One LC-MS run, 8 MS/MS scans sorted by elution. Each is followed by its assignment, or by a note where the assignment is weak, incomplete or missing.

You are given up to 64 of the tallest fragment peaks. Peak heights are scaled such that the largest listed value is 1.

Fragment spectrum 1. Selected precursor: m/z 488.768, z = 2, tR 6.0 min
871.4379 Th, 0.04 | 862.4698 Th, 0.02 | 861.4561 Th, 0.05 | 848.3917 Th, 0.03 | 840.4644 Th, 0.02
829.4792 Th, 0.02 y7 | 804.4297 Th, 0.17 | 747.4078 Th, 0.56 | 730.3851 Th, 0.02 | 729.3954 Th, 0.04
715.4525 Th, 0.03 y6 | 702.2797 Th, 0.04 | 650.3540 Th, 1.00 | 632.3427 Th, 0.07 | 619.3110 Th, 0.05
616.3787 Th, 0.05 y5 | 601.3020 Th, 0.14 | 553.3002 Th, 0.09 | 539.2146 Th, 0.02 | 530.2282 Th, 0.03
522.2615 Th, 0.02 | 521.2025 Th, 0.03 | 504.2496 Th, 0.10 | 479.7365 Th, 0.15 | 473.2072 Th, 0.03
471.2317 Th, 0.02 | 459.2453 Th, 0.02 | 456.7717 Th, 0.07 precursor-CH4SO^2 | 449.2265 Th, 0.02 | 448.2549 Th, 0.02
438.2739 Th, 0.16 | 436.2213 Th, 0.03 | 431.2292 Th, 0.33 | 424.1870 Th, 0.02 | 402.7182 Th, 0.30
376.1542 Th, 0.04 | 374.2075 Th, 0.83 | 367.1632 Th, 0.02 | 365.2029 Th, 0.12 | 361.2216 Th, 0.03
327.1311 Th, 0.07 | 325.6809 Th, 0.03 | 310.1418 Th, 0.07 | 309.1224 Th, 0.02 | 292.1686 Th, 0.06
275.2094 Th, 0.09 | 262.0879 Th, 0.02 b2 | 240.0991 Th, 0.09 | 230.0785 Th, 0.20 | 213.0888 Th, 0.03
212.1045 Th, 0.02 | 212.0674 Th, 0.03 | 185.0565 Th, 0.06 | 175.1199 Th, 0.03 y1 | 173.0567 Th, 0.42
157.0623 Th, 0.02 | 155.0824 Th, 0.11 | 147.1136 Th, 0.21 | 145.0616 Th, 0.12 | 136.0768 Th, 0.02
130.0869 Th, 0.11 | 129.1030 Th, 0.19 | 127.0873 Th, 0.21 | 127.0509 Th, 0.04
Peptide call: M(ox)NVEKALR, good
Intensity explained: 3% | Bonds covered: 4 of 7 | Taxon: Acididesulfobacillus acetoxydans | Order not fixed by the main ion series: E4-L7

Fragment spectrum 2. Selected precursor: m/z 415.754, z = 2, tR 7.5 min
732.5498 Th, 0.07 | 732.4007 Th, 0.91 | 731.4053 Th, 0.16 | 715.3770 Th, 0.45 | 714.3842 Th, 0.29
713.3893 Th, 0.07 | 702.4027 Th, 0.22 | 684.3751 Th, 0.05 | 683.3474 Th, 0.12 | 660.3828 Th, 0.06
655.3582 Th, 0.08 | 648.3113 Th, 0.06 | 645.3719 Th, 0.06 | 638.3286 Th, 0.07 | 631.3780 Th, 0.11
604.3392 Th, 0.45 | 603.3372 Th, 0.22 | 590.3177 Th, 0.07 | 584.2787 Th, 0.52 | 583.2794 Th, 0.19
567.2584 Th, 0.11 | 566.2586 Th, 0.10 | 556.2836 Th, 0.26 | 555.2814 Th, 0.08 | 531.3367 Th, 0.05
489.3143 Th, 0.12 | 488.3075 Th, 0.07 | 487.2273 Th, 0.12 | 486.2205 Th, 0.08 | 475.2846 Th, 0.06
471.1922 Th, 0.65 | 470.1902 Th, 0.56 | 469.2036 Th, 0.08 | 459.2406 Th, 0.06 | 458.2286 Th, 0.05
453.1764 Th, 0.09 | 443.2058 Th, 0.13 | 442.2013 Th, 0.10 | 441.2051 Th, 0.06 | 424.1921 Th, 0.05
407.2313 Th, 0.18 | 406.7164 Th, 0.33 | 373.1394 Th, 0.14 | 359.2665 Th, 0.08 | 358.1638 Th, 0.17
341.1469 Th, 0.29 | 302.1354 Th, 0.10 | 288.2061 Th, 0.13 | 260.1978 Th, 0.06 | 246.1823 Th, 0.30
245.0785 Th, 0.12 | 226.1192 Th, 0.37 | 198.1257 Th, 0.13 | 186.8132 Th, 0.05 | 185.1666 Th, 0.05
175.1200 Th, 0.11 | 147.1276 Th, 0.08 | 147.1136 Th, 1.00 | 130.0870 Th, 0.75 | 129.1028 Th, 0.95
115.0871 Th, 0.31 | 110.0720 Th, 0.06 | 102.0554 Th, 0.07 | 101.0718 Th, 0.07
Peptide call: unidentified

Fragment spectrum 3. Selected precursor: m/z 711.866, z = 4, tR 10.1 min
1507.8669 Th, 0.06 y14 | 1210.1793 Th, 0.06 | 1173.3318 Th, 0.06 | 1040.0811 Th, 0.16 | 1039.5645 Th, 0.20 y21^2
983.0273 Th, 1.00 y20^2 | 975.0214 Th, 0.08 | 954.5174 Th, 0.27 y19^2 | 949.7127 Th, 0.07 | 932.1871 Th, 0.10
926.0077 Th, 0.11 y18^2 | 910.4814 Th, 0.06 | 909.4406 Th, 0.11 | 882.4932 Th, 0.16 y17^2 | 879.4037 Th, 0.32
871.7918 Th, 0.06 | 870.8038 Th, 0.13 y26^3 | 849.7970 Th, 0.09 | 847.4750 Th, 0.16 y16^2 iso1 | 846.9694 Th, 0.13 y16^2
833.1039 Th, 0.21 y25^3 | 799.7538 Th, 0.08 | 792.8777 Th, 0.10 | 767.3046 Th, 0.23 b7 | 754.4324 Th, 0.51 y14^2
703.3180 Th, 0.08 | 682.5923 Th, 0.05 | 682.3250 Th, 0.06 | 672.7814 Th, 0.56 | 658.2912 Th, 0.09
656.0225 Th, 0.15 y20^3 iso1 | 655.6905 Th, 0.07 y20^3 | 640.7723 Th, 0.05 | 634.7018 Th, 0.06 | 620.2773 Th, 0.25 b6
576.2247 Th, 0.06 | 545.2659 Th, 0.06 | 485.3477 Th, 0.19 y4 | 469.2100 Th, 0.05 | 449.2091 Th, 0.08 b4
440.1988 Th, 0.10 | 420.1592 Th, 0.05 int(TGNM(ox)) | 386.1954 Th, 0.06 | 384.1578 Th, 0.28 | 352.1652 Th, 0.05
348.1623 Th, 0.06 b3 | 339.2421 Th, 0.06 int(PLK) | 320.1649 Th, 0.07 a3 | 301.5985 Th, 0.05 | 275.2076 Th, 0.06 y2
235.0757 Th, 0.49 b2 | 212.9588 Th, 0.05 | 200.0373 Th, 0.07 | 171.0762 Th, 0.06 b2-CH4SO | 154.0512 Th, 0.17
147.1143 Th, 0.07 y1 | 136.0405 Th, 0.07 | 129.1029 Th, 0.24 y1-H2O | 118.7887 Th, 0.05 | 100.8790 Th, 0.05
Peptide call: SM(ox)ITGNM(ox)IGGSAGQPPKKDEAAGEPLKK, firm
Intensity explained: 59% | Bonds covered: 14 of 27 | Order not fixed by the main ion series: S1-M2, G5-N6, G13-Q14, P15-E24, P25-L26

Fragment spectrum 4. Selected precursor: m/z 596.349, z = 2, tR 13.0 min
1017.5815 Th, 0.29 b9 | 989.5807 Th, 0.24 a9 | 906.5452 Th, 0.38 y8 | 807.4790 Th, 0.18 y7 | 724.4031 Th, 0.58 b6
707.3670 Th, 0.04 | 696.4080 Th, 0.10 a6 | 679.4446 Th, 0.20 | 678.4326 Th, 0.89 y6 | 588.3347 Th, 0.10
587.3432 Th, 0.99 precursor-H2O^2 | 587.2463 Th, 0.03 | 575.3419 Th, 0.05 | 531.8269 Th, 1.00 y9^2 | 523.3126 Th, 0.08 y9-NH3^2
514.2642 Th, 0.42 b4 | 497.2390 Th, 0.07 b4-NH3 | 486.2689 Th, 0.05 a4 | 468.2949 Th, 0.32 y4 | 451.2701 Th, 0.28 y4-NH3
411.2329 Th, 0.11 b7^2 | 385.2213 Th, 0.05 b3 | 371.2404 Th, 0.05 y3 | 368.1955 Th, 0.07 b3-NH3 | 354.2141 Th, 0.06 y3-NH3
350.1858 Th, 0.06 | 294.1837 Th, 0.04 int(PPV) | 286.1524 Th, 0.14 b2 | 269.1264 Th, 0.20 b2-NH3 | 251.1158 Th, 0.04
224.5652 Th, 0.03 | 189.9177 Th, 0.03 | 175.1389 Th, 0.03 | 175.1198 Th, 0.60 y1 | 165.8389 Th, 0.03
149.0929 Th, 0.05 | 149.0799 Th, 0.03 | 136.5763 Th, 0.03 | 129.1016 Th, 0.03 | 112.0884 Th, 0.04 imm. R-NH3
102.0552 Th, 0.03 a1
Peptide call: ERVEPLPPVR, firm
Intensity explained: 90% | Bonds covered: 7 of 9 | Taxon: Acididesulfobacillus acetoxydans | Order not fixed by the main ion series: P5-L6, P8-V9

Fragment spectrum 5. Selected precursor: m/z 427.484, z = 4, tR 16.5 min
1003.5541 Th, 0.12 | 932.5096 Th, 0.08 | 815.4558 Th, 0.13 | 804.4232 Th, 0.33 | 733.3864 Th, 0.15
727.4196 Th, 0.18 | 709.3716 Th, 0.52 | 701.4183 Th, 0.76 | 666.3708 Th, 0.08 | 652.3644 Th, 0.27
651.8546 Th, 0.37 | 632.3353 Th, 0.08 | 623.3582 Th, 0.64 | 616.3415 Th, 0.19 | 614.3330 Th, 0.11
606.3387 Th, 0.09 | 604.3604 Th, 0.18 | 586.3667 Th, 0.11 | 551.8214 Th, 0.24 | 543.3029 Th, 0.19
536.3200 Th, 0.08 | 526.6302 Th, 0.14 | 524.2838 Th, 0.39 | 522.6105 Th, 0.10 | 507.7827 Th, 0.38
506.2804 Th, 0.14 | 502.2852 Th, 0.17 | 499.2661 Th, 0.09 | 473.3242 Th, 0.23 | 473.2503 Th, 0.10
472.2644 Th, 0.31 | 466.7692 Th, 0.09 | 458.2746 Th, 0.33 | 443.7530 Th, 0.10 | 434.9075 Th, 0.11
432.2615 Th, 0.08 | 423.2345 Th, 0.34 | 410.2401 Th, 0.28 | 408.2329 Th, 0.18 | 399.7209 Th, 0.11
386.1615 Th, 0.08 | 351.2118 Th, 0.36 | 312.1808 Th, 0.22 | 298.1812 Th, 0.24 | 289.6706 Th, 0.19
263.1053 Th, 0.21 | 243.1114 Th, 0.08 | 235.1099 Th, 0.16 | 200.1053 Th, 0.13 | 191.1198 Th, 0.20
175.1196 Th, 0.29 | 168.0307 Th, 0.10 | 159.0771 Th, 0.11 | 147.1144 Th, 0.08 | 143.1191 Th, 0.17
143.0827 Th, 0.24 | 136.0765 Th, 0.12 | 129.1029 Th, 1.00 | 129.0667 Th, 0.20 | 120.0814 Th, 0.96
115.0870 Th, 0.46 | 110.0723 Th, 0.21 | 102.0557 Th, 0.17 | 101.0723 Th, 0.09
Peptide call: no confident match
Several fragments fit a peptide of similar m/z: AAFDAEVAKATAEKER [z=4] - 143.0827: b2, 175.1196: y1, 632.3353: y5, 733.3864: y6, 804.4232: y7, 932.5096: y8, 1003.5541: y9

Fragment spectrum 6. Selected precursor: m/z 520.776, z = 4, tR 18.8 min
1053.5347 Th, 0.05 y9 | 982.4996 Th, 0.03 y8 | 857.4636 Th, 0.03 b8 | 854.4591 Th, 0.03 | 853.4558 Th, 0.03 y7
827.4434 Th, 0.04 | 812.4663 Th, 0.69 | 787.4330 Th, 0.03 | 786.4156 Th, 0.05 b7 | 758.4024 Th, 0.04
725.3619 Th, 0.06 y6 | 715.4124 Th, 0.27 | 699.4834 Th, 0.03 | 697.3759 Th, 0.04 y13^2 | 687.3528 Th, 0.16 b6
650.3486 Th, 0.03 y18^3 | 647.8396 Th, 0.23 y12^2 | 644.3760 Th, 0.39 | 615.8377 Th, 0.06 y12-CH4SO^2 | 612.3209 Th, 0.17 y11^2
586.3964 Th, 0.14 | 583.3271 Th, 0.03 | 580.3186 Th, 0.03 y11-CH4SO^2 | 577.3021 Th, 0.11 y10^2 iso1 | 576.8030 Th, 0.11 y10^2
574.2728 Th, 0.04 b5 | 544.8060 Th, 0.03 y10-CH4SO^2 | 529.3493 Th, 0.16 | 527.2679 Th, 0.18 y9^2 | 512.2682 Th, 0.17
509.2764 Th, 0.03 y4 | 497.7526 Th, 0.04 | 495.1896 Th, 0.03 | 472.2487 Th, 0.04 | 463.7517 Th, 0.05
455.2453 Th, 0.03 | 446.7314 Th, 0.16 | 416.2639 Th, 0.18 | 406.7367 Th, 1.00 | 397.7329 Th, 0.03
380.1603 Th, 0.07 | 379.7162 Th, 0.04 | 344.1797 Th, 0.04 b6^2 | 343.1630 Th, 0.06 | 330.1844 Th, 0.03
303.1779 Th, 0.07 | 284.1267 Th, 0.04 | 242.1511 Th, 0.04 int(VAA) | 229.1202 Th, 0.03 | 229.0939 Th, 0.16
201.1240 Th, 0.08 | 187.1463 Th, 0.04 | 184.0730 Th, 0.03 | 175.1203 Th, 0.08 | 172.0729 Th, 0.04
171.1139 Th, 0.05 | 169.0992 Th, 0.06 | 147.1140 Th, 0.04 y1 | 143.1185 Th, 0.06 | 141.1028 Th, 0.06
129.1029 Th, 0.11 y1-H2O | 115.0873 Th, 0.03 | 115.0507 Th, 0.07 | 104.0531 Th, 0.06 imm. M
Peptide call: MNKAELVAAVAEKTDM(ox)SKK, firm
Intensity explained: 27% | Bonds covered: 12 of 18 | Taxon: Acididesulfobacillus acetoxydans | Order not fixed by the main ion series: N2-E5, T14-D15, M16-K18
Probably mixed in: GGNPADILQR [z=2] - 115.0507: b2, 175.1203: y1, 229.0939: b3, 303.1779: y2, 416.2639: y3, 529.3493: y4, 644.3760: y5, 715.4124: y6, 812.4663: y7

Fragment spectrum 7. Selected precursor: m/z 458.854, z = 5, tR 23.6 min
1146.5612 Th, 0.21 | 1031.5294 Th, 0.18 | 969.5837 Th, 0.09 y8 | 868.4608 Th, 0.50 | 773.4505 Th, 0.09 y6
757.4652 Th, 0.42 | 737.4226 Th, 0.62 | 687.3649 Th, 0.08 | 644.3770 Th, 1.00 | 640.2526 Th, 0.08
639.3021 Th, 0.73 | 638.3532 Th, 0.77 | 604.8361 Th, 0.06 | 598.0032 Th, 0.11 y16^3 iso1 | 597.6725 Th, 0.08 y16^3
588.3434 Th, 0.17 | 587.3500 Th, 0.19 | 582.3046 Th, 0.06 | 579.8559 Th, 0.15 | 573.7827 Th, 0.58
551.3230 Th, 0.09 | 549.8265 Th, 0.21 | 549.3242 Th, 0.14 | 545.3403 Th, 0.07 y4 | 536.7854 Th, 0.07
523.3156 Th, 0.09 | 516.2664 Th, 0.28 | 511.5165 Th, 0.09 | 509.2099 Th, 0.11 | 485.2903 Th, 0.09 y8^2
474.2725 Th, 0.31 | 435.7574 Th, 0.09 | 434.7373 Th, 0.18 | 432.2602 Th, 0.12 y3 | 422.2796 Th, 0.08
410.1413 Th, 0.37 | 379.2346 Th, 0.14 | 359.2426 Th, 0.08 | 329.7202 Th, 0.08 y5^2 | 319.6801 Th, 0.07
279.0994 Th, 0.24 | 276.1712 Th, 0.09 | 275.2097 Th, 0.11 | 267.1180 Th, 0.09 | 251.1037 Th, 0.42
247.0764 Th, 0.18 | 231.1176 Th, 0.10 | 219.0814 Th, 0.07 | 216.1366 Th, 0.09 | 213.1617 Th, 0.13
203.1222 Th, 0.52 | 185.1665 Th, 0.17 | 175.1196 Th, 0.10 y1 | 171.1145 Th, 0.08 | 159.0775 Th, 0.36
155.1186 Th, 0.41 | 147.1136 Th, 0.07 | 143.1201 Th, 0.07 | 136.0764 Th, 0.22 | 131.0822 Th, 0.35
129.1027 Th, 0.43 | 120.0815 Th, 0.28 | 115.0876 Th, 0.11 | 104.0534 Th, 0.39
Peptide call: ITNGNGGSHVRIDPVDILKER, good
Intensity explained: 6% | Bonds covered: 7 of 20 | Taxon: Acididesulfobacillus acetoxydans | Order not fixed by the main ion series: I1-N5, G6-D13, P14-V15, K19-E20
Probably mixed in: VMDYMVSEFKK [z=3] - 147.1136: y1, 231.1176: b2, 275.2097: y2, 422.2796: y3, 509.2099: b4, 551.3230: y4, 638.3532: y5, 640.2526: b5, 737.4226: y6, 868.4608: y7, 1031.5294: y8, 1146.5612: y9

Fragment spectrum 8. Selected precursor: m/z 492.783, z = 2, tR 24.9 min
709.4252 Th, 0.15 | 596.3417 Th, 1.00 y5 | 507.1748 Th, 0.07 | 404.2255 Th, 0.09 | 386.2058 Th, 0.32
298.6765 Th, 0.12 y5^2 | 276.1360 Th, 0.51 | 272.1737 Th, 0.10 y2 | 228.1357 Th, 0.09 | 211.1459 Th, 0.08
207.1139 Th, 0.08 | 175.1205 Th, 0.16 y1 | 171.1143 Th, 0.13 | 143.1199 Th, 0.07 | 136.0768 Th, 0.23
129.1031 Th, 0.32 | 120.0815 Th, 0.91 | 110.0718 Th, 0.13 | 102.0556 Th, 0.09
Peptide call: TSVTPQVPR, tentative

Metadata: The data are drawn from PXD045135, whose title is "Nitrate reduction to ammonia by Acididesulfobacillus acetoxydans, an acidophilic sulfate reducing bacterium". The biological source of the sample is Acididesulfobacillus acetoxydans. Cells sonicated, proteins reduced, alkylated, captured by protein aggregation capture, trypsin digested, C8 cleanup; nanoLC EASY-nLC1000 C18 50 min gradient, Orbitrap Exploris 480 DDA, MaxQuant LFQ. Sample conditions: strain: DSM 29876; material: cells; medium: anoxic basal medium with glycerol and yeast extract; time: mid-exponential phase; treatment: sulfate as electron acceptor (20 mM sulfate). The digest was prepared with trypsin. Spectra were recorded on Orbitrap Exploris 480 using HCD fragmentation.